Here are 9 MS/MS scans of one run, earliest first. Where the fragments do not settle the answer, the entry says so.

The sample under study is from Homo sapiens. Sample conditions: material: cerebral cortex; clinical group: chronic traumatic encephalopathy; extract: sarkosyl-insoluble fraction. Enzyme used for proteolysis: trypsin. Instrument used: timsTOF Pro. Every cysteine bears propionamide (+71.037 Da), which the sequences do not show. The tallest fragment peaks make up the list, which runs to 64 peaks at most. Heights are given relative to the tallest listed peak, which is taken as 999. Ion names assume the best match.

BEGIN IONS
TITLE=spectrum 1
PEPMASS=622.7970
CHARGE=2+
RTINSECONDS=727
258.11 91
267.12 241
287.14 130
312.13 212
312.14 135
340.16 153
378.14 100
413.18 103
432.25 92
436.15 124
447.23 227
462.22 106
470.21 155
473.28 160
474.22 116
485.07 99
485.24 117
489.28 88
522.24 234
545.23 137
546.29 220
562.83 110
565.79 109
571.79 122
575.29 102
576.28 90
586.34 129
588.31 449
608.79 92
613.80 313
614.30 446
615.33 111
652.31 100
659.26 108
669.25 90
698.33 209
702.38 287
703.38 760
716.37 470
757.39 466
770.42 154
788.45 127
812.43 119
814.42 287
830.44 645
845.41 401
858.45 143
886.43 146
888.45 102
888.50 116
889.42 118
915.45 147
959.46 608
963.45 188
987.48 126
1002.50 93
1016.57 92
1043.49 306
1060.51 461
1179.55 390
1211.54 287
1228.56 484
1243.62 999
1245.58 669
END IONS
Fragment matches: 432.25 = y_4 | 489.28 = y_5 +G | 586.34 = y_6 +P | 757.39 = y_9 +GGG | 858.45 = y_10 +T | 915.45 = y_11 +G | 1002.50 = y_12 +S | 565.79 = y_14 2+ +AG | 545.23 = b_8 | 312.13 = b_5-H2O | 470.21 = b_7-H2O | 613.80 = precursor-H2O 2+ | 614.30 = precursor-NH3 2+
Candidates:
1. GGAGSGTGGGPGLGSR - 0.90
Molecular formula: C48H81N19O20
Organism: Homo sapiens
Measured neutral mass: 1243.579 Da

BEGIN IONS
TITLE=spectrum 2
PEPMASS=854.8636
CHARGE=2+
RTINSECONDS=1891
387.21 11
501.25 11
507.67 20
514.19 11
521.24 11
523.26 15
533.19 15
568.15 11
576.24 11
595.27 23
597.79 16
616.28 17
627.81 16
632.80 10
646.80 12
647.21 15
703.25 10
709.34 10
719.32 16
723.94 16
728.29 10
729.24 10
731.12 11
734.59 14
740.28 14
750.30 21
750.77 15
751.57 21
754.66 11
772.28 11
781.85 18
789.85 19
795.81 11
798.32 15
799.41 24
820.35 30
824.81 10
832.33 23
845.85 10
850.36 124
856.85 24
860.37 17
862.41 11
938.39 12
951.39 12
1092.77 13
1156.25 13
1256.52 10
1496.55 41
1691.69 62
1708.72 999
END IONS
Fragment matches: 850.36 = y_7 | 1496.55 = y_12 | 798.32 = y_13 2+ +V | 387.21 = b_3 +LVC | 501.25 = b_4 +N | 616.28 = b_5 +D | 832.33 = y_7-H2O | 740.28 = y_12-NH3 2+ | 728.29 = b_6-NH3 | 938.39 = b_8-H2O | 845.85 = precursor-H2O 2+ | 1708.72 = precursor
Candidates:
1. LVCNDENPCEGMSR - 0.90
Molecular formula: C66H109N21O26S3
Organism: Homo sapiens
Measured neutral mass: 1707.713 Da

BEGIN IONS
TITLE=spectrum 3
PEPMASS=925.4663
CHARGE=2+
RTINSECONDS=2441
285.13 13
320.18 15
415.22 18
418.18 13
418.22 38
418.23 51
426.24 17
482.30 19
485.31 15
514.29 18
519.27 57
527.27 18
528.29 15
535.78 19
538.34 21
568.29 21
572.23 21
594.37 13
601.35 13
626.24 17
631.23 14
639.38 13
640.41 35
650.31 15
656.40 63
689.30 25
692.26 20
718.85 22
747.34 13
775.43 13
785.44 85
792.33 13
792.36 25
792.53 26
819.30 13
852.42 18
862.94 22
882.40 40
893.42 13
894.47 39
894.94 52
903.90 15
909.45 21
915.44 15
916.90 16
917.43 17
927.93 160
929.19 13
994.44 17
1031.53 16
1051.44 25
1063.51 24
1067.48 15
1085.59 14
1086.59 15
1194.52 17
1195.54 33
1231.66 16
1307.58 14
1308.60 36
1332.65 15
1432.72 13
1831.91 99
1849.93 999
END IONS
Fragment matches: 418.23 = y_4 | 519.27 = y_5 +T | 650.31 = y_6 +M | 893.42 = y_8 +QD | 994.44 = y_9 +T | 1194.52 = y_11 +EA | 415.22 = b_4 | 656.40 = b_6 +KL | 785.44 = b_7 +E | 1085.59 = b_10 +ATQ | 1432.72 = b_13 +DMT | 852.42 = b_16 2+ +PSS | 747.34 = y_7-H2O | 1849.93 = precursor
Candidates:
1. ATELKLEATQDMTPSSK - 0.99
Molecular formula: C77H132N20O30S
Organism: Homo sapiens
Measured neutral mass: 1848.918 Da

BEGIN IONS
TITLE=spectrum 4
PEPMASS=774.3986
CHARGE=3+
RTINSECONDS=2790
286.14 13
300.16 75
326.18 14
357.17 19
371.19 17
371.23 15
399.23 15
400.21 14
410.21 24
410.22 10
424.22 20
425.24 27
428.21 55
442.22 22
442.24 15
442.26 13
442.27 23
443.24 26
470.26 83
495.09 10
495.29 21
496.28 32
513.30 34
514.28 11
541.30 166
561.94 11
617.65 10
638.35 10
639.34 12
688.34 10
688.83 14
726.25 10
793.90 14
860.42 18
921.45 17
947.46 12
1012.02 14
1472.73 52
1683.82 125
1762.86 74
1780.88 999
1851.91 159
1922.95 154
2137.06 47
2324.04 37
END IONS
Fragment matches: 860.42 = y_8 | 947.46 = y_9 +S | 688.34 = y_13 2+ | 1472.73 = y_14 +P | 793.90 = y_16 2+ +GG | 1683.82 = y_17 +P | 1780.88 = y_18 +P | 1851.91 = y_19 +A | 1922.95 = y_20 +A | 2137.06 = y_22 +DV | 300.16 = b_3 +LAD | 399.23 = b_4 +V | 470.26 = b_5 +A | 541.30 = b_6 +A | 638.35 = b_7 +P | 1762.86 = y_18-H2O | 371.23 = a_4 | 442.27 = a_5 | 286.14 = int. ADV | 357.17 = int. ADVA
Candidates:
1. LADVAAPPGGPPPPHSPYSGPPSR - 0.90
Molecular formula: C105H157N29O31
Organism: Homo sapiens
Measured neutral mass: 2320.174 Da

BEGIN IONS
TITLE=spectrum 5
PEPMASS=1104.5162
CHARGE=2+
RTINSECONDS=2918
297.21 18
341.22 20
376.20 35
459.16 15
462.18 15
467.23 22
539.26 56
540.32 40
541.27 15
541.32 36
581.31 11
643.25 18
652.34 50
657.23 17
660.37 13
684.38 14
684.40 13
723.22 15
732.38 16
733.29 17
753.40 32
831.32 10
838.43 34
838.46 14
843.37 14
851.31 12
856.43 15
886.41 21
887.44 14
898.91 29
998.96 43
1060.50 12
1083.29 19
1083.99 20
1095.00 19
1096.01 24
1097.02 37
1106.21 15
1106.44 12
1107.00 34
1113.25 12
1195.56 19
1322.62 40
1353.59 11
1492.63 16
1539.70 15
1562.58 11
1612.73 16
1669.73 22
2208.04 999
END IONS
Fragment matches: 376.20 = y_3 +SNR | 539.26 = y_4 +Y | 652.34 = y_5 +L | 838.43 = y_7 +SV | 1322.62 = y_11 | 898.91 = y_16 2+ | 341.22 = b_3 +VLQ | 540.32 = b_5 +AQ | 684.38 = b_7 +GS | 886.41 = b_9 +SD | 753.40 = b_8-H2O | 1353.59 = b_13-NH3 | 1539.70 = b_15-NH3 | 1096.01 = precursor-NH3 2+ | 2208.04 = precursor
Candidates:
1. VLQAQGSSDPEEESVLYSNR - 0.90
Molecular formula: C92H146N26O37
Organism: Homo sapiens
Measured neutral mass: 2207.018 Da

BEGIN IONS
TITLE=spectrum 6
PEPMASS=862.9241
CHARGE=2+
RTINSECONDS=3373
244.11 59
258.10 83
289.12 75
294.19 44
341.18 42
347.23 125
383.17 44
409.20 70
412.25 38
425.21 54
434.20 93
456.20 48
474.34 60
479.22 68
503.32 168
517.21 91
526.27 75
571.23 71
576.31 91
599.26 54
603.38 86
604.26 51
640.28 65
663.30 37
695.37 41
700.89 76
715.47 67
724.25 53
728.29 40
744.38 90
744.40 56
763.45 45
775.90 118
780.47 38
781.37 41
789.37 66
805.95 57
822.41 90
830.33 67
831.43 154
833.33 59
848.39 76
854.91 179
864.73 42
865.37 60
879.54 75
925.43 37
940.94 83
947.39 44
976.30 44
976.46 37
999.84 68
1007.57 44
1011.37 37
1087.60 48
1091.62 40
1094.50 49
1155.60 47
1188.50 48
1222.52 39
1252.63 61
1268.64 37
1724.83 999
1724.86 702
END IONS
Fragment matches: 347.23 = y_3 +SIK | 503.32 = y_5 +GV | 715.47 = y_7 +LV | 1007.57 = y_9 +EY | 1268.64 = y_11 +NM(ox) | 775.90 = y_14 2+ +PAN | 571.23 = b_5 | 1222.52 = b_10 | 244.11 = a_2 | 1724.83 = precursor
Candidates:
1. CPANNM(ox)EYLVGVSIK - 0.90
Molecular formula: C74H121N19O24S2
Organism: Homo sapiens
Measured neutral mass: 1723.834 Da

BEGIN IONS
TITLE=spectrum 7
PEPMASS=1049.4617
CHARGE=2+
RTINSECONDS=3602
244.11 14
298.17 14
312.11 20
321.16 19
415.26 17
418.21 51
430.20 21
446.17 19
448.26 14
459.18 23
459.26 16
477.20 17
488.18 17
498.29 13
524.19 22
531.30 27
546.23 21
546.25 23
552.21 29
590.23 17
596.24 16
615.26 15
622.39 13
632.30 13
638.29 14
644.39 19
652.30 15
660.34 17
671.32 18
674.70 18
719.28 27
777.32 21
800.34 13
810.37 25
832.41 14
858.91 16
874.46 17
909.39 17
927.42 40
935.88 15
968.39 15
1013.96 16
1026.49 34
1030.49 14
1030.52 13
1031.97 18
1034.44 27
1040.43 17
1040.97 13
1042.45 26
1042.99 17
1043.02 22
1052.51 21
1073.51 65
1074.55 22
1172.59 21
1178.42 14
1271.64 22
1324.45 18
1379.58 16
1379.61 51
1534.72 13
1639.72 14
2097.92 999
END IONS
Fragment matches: 321.16 = y_2 +CK | 418.21 = y_3 +P | 531.30 = y_4 +I | 1639.72 = y_13 | 312.11 = b_2 +CH | 459.18 = b_3 +F | 2097.92 = precursor
Candidates:
1. CHFDYNPYNDNLIPCK - 0.90
Molecular formula: C93H132N24O28S2
Organism: Homo sapiens
Measured neutral mass: 2096.909 Da

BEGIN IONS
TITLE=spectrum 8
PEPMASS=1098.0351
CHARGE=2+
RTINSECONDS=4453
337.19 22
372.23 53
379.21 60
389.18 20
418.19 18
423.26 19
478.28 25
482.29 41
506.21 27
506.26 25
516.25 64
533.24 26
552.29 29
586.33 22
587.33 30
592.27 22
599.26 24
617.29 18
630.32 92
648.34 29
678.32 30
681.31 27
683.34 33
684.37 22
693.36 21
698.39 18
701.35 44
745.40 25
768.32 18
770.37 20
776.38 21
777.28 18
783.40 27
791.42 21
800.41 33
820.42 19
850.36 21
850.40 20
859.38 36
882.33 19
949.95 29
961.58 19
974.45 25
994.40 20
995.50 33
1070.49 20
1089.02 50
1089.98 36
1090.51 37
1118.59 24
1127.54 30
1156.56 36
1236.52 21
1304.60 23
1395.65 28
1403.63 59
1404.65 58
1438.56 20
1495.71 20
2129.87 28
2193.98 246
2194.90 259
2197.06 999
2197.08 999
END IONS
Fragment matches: 630.32 = y_6 | 1395.65 = y_12 | 586.33 = b_6 | 701.35 = b_7 +D | 800.41 = b_8 +V | 974.45 = b_9 +C | 683.34 = b_7-H2O | 783.40 = b_8-NH3 | 1156.56 = b_11-H2O | 1089.02 = precursor-H2O 2+
Candidates:
1. NLASLSDVCSIDYISGNPQK - 0.90
Molecular formula: C93H151N25O34S
Organism: Homo sapiens
Measured neutral mass: 2194.056 Da

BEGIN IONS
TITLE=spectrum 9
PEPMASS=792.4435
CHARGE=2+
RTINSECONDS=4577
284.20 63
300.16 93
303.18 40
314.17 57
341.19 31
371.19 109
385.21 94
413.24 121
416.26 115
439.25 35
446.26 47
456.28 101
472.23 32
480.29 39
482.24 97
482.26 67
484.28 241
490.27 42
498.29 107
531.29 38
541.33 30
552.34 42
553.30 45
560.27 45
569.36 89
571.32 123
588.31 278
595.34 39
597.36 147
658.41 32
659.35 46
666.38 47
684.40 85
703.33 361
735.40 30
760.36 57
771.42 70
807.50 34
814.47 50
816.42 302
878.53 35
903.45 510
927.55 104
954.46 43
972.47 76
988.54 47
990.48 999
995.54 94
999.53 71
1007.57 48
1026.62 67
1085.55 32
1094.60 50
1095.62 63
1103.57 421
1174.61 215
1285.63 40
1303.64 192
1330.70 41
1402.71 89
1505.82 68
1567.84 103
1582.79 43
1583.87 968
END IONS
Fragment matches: 807.50 = y_7 | 878.53 = y_8 +A | 1007.57 = y_9 +E | 1094.60 = y_10 +S | 490.27 = b_4 | 560.27 = b_5-NH3 | 760.36 = b_7-NH3 | 1583.87 = precursor
Candidates:
1. KDFVSEAYLLTLGK - 0.55
2. KDFVSEAYLITLGK - 0.35
I/L variants: identical fragment masses.
Measured neutral mass: 1582.872 Da